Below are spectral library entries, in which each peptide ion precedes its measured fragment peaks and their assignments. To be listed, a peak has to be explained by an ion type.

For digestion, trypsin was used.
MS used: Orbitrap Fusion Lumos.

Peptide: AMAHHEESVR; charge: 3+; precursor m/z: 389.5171
(102.055 3) [imm(E)]
(104.052 4) [imm(M)]
(110.071 67) [imm(H)]
(158.091 3) [y_1-NH3]
(175.090 15) [a_2]
(175.118 18) [y_1]
(181.108 15) [internal-AH-CO]
(203.085 7) [b_2]
(209.103 26) [internal-AH]
(249.098 3) [internal-HE-H2O]
(267.109 10) [internal-HE]
(275.123 4) [internal-HH]
(340.145 5) [internal-MAH]
(361.218 7) [y_3]
(490.267 14) [y_4]
(548.254 5) [y_9^2]
(619.303 35) [y_5]
(756.361 100) [y_6]
(893.417 25) [y_7]
(964.461 9) [y_8]
Confidence: 99%

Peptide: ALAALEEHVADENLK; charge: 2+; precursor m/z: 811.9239
(110.071 17) [imm(H)]
(129.102 97) [y_1-H2O]
(130.086 33) [y_1-NH3]
(147.113 61) [y_1]
(157.133 55) [a_2]
(185.128 59) [b_2]
(256.165 100) [b_3]
(327.202 49) [b_4]
(503.279 24) [y_4]
(689.346 53) [y_6]
(788.419 22) [y_7]
(925.482 56) [y_8]
(934.491 17) [b_9]
(1054.523 28) [y_9]
(1183.557 44) [y_10]
(1438.703 40) [y_13]
Confidence: 99%